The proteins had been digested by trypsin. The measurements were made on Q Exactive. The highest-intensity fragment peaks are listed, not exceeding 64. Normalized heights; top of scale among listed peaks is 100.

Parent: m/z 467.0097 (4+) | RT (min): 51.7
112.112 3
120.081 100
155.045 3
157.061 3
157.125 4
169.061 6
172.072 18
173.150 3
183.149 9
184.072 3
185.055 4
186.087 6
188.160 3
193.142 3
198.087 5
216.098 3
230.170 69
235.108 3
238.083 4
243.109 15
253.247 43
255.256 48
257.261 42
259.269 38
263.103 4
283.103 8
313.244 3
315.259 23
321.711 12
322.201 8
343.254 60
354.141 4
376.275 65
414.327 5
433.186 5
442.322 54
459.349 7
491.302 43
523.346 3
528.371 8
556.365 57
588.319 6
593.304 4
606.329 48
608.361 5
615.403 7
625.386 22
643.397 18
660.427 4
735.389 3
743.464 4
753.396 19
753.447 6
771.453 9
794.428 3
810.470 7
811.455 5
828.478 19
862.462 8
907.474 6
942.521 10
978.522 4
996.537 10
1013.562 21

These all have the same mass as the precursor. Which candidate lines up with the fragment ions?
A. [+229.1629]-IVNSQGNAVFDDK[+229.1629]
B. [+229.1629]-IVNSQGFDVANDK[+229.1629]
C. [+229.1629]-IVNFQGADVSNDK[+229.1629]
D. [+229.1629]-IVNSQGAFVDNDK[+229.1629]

Selected: A, [+229.1629]-IVNSQGNAVFDDK[+229.1629]. Counting the matched b and y ions gives 12 for A, 8 for B, 5 for C and 8 for D.

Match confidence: 99%
Fragment assignments: y1+ 376.28 | y2+ 491.30 | y3+ 606.33 | y4+ 753.40 | b1+ 343.25 | b2+ 442.32 | b3+ 556.37 | b4+ 643.40 | b5+ 771.45 | b6+ 828.48 | b7+ 942.52 | b8+ 1013.56 | y3-H2O+ 588.32 | y4-H2O+ 735.39 | b4-H2O+ 625.39 | b5-H2O+ 753.45 | b6-H2O+ 810.47 | b6-NH3+ 811.46 | b8-NH3+ 996.54 | a1+ 315.26 | a2+ 414.33 | a3+ 528.37 | a4+ 615.40 | a5+ 743.46 | GN internal 172.07 | QG internal 186.09 | SQ-H2O internal 198.09 | SQ internal 216.10 | FD-CO internal 235.11 | GNA internal 243.11 | FD internal 263.10 | immonium F 120.08 | cleaved tag 230.17